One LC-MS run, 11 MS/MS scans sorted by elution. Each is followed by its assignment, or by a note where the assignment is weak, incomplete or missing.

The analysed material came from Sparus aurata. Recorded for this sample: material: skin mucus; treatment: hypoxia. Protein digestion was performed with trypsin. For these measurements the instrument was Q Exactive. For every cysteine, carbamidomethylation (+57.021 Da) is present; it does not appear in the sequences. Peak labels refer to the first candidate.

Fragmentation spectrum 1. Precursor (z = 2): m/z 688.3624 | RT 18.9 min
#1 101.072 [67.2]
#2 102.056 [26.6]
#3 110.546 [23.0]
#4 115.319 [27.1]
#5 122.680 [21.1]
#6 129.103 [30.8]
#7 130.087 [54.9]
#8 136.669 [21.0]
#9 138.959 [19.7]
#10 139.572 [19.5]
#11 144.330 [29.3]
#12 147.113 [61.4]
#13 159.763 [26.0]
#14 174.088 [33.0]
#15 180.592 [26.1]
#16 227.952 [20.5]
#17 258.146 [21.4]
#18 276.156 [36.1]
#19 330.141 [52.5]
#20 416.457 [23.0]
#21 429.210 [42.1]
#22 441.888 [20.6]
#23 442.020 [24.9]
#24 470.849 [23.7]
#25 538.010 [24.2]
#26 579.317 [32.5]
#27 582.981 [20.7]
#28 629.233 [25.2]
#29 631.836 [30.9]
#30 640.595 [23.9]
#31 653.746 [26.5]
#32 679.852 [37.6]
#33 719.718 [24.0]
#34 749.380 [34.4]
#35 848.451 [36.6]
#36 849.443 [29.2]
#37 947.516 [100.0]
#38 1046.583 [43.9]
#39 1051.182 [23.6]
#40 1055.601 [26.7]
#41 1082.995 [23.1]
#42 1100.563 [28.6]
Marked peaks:
147.113  y1 +K
276.156  y2 +E
749.380  y6
848.451  y7 +V
947.516  y8 +V
1046.583  y9 +V
330.141  b3 +NSQ
429.210  b4 +V
1100.563  b10
129.103  y1-H2O
130.087  y1-NH3
258.146  y2-H2O
579.317  y10-NH3^2
174.088  a2
679.852  prec-NH3^2
101.072  imm(Q)
102.056  imm(E)
Ranked matches:
* NSQVVVRTSEEK: confident, 99%

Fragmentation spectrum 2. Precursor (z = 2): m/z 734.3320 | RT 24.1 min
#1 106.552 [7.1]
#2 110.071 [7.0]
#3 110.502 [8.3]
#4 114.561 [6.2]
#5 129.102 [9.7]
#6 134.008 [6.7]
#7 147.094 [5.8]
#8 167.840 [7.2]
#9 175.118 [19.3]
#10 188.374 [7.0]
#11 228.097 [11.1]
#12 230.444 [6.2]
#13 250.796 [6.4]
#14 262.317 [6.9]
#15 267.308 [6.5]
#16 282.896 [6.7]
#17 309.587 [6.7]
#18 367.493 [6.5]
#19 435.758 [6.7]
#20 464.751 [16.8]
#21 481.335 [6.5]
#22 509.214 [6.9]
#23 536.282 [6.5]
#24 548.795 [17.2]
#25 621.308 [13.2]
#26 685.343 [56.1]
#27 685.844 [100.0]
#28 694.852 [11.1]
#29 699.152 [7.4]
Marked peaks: no ion series assigned
Ranked matches: no reliable match

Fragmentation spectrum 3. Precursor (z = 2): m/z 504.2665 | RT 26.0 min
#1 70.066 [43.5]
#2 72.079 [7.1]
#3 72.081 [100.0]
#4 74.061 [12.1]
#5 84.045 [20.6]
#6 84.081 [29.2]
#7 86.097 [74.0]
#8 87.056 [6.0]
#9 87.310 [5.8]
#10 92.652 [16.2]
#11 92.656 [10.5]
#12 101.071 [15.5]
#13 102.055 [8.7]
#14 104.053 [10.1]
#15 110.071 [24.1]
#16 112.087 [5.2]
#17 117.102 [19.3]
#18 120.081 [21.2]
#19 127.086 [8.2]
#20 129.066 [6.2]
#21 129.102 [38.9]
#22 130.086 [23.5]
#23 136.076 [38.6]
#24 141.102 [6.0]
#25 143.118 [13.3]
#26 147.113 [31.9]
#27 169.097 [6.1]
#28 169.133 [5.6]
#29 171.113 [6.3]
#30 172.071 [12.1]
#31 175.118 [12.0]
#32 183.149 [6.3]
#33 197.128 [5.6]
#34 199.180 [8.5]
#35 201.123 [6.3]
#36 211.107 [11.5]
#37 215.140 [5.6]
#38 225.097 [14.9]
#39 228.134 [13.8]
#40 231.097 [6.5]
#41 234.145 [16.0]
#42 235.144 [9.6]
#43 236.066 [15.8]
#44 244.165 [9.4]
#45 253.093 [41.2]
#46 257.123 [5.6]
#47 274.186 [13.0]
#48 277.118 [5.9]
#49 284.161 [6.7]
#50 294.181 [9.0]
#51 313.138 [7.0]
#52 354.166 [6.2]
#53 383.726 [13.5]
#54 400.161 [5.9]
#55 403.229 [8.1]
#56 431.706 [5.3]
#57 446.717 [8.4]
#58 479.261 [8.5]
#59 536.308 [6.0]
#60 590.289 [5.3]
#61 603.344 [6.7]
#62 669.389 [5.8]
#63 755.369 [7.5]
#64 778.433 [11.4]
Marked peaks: no ion series assigned
Ranked matches: none found

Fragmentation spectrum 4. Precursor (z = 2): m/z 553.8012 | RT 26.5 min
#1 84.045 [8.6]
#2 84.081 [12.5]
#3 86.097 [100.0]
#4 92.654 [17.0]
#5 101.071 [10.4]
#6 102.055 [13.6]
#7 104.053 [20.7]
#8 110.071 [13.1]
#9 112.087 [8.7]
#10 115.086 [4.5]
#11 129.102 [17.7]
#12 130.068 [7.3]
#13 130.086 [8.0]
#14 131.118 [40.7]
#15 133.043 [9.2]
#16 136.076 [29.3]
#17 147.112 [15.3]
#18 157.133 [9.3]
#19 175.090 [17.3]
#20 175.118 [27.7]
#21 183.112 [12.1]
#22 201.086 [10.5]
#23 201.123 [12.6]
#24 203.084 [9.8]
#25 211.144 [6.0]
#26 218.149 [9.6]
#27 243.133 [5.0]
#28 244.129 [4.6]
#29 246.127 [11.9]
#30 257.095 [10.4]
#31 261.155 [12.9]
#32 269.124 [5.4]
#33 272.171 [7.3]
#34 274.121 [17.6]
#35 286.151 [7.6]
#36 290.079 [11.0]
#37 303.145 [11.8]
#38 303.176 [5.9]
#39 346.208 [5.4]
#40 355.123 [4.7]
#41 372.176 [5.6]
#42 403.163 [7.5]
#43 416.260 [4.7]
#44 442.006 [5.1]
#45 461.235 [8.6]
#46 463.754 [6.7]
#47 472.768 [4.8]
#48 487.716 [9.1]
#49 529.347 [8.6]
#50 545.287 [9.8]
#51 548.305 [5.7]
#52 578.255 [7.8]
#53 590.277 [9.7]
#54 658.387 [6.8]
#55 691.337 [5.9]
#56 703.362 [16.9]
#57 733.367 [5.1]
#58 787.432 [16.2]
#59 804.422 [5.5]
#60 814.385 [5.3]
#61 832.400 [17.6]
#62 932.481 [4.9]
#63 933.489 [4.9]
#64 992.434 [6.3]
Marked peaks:
175.118  y1 +R
303.176  y2 +Q
416.260  y3 +I
529.347  y4 +L
658.387  y5 +E
787.432  y6 +E
578.255  b4
691.337  b5 +L
804.422  b6 +I
932.481  b7 +Q
286.151  y2-NH3
463.754  y7-NH3^2
303.145  b2-NH3
545.287  prec-NH3^2
372.176  internal-EEL
84.045  imm(E-H2O)
86.097  imm(L/I)
101.071  imm(Q)
102.055  imm(E)
112.087  imm(R-NH3)
136.076  imm(Y)
933.489  b7 iso1
Ranked matches:
* YREELIQR: confident, 99%
Likely also present: LCELEDQAK, charge 2, m/z 553.26; its peaks: y1 147.112, y2 218.149, b2 274.121, y3 346.208, b3 403.163, y4 461.235, y5 590.277, y6 703.362, y7 832.400, y8 992.434

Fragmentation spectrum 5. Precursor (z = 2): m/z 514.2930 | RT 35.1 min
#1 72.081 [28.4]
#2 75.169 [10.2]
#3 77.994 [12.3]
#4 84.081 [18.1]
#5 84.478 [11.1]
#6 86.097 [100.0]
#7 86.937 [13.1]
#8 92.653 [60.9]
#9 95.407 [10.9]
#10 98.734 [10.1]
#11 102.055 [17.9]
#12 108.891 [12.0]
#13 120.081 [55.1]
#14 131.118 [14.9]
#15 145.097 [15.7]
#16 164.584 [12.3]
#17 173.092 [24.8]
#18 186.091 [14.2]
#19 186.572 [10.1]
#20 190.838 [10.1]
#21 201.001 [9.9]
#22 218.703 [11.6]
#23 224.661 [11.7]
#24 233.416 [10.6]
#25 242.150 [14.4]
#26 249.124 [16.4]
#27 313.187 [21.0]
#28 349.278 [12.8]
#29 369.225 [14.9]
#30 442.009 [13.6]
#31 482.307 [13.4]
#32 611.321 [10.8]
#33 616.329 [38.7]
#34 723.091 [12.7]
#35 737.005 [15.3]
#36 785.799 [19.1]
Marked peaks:
616.329  y6
242.150  b2 +IQ
313.187  b3 +A
72.081  imm(V)
84.081  imm(K-NH3)
86.097  imm(L/I)
Ranked matches:
* IQAVPIGDSK: fairly confident, 90%

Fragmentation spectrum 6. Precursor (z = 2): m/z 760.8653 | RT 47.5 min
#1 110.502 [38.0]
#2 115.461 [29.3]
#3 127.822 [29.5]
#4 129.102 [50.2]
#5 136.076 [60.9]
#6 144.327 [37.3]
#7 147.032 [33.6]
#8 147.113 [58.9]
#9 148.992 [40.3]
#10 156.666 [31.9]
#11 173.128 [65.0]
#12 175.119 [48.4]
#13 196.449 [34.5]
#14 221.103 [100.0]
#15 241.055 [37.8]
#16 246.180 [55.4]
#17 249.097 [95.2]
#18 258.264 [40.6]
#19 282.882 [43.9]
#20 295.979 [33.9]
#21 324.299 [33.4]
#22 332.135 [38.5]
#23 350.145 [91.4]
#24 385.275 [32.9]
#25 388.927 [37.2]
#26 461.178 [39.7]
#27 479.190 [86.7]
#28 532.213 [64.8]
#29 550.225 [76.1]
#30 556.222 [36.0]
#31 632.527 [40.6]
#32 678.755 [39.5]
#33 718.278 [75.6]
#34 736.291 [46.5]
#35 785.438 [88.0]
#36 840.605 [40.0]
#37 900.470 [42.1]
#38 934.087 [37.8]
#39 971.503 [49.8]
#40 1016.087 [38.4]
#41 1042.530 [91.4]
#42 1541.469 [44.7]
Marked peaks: no ion series assigned
Ranked matches: unknown

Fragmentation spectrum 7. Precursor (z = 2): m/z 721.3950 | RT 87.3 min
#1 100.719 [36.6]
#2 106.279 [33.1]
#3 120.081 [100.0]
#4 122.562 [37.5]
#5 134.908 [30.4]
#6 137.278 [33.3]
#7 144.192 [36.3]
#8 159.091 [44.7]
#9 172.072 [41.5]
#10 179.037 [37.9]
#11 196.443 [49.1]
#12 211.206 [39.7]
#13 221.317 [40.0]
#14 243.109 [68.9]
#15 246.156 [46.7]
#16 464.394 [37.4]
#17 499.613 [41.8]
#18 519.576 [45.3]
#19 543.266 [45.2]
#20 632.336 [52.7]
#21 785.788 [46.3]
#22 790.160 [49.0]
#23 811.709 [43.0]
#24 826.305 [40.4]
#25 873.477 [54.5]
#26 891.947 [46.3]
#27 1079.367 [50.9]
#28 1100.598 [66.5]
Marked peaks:
246.156  y2 +AR
632.336  y6
873.477  y8 +LQ
1100.598  y10 +NL
172.072  b2 +NG
243.109  b3 +A
Ranked matches:
* NGAVNLLQTGLDAR: fairly confident, 90%

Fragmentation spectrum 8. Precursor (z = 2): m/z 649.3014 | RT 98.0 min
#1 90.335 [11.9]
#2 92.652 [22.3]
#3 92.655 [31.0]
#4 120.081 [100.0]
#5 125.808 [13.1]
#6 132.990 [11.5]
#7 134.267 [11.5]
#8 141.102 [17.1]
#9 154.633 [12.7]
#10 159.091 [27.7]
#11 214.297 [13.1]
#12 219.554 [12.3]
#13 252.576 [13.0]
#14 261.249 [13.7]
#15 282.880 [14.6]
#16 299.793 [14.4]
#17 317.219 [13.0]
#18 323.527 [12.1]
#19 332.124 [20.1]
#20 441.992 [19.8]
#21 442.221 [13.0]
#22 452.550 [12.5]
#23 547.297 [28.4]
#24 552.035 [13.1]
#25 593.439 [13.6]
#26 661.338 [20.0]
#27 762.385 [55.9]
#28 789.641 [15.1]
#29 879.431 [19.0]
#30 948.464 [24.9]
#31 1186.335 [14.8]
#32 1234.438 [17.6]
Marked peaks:
547.297  y4
661.338  y5 +N
762.385  y6 +T
948.464  y7 +W
332.124  b3-H2O
120.081  imm(F)
159.091  imm(W)
Ranked matches:
* DSFWTNPQFR: fairly confident, 90%

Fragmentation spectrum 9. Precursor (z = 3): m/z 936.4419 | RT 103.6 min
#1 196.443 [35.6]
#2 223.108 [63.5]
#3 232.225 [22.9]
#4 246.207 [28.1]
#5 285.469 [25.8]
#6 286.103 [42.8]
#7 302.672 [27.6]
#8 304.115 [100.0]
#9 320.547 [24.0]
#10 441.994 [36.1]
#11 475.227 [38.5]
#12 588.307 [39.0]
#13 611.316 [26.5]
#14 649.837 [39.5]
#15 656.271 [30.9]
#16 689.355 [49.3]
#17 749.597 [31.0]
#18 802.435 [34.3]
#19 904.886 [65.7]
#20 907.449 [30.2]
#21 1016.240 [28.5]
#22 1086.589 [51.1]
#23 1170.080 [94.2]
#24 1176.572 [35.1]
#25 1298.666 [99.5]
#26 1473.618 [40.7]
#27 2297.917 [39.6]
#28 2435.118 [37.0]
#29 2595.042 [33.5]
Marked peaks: no ion series assigned
Ranked matches: no peptide assigned

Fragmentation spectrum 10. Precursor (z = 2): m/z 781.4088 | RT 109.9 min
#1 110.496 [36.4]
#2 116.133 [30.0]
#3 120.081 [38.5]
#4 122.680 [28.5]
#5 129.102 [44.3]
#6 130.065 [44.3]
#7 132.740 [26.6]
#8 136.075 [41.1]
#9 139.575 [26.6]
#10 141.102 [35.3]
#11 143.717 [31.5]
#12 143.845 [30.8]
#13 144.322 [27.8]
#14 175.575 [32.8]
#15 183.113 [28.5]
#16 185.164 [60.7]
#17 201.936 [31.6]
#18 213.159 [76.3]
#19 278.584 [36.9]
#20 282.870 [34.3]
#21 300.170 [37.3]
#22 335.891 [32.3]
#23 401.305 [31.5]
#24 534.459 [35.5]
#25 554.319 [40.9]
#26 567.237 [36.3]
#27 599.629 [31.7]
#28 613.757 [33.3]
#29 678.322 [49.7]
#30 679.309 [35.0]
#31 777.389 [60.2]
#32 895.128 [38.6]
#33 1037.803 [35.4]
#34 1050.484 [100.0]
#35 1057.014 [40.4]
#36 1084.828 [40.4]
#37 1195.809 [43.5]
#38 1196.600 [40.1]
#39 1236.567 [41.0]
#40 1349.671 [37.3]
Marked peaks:
678.322  y6
777.389  y7 +V
1050.484  y10 +GTD
1236.567  y11 +W
213.159  b2 +LV
129.102  y1-H2O
185.164  a2
Ranked matches:
* LVIWGTDVNVGTCK: fairly confident, 90%

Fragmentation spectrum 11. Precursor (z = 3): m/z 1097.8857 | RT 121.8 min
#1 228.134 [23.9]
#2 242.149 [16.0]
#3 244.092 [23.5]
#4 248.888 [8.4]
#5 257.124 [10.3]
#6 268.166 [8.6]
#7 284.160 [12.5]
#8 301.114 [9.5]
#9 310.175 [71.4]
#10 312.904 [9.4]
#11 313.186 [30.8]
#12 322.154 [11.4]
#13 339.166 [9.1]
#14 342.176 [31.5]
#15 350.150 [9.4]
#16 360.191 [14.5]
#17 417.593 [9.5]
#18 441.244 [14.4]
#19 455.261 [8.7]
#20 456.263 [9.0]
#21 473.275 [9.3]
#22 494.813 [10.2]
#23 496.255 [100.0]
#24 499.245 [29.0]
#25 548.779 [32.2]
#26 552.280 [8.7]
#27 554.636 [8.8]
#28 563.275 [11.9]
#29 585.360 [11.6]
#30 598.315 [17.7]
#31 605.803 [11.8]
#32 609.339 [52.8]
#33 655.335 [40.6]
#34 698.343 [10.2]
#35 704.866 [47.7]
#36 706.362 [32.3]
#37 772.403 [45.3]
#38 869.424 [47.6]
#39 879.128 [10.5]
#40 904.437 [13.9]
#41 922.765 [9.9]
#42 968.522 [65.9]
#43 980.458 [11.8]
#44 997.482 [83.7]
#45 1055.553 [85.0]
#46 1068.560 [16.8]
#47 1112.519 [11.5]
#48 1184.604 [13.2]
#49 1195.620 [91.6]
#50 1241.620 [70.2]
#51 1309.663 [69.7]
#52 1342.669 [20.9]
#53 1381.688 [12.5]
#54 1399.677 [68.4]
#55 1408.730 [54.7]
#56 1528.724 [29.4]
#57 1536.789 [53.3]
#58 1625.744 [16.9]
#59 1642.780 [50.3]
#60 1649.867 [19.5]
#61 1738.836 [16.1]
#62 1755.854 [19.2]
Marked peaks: no ion series assigned
Ranked matches: no confident match